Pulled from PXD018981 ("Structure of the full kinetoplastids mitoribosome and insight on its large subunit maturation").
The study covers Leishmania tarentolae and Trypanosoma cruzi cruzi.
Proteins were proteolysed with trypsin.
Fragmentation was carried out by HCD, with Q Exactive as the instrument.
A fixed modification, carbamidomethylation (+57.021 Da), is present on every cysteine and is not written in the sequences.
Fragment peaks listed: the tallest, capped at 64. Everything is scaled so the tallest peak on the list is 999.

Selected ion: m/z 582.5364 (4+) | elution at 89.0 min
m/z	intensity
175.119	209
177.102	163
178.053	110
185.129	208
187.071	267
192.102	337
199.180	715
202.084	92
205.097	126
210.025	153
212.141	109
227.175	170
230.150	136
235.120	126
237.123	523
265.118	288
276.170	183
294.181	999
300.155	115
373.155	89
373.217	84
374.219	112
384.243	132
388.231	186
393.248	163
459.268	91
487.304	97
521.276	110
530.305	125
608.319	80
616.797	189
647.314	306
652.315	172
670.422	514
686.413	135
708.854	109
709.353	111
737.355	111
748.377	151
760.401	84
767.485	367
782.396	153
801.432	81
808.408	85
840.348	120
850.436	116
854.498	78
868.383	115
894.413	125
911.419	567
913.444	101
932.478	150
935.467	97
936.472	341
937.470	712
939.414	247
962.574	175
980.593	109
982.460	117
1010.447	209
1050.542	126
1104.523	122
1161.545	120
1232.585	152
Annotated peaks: 294.18 y2 +FK, 393.25 y3 +V, 530.31 y4 +H, 686.41 y5 +R, 801.43 y6 +D, 932.48 y7 +M, 1104.52 y9 +GD, 1161.55 y10 +G, 1232.59 y11 +A, 616.80 y11++, 652.32 y12++ +A, 708.85 y13++ +L, 265.12 b2 +YT, 521.28 b4 +KQ, 782.40 b7 +GFG, 911.42 b8 +E, 276.17 y2-H2O, 894.41 b8-NH3, 237.12 a2, 300.16 internal GEL, 709.35 y13++ isotope
Peptide candidates: {"YTKQGFGELAAGGDMDRHVFK": 0.99}
Modified residues: none | Formula: C103H155N29O31S | Monoisotopic mass: 2326.1165 Da | Error: +0.0 ppm | Share of listed intensity explained: 37% | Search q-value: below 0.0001 | Observed mass: 2326.116 Da | Stretches of unproven order: Y1-T2, K3-Q4, G5-G7, G13-D14, F20-K21